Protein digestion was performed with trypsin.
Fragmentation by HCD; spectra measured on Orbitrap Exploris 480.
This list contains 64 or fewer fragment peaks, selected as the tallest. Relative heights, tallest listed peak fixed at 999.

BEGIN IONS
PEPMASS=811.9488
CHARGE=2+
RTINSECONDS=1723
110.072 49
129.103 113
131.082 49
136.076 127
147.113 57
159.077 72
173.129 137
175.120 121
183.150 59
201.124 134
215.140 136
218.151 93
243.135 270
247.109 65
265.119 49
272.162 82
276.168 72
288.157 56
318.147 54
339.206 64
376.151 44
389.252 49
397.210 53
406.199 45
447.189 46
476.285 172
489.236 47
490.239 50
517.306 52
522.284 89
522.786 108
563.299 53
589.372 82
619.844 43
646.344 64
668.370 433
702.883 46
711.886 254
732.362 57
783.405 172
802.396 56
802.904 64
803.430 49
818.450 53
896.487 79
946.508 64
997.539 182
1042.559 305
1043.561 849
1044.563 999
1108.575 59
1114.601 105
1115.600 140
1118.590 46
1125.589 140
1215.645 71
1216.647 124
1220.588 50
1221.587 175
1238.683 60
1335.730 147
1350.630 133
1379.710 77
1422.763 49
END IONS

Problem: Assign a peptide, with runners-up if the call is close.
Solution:
* SLSPLQTIHEGLEAK: 0.99

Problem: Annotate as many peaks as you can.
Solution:
imm(H): 110.072
y1-18: 129.103
y1: 147.113
a2: 173.129
b2: 201.124
y2: 218.151
b3: 288.157
internal PLQ: 339.206
y5: 517.306
y10^2: 563.299
y11^2: 619.844
y6: 646.344
y12^2: 668.370
y13-18^2: 702.883
y13^2: 711.886
y7: 783.405
precursor-17^2: 803.430
y8: 896.487
y9: 997.539
y10-17: 1108.575
y10: 1125.589
y11: 1238.683
y12: 1335.730
y13: 1422.763

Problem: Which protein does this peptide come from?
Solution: Mechanosensitive ion channel family protein (DVU_1544, Q72BU0, Nitratidesulfovibrio vulgaris), residues 132 to 146.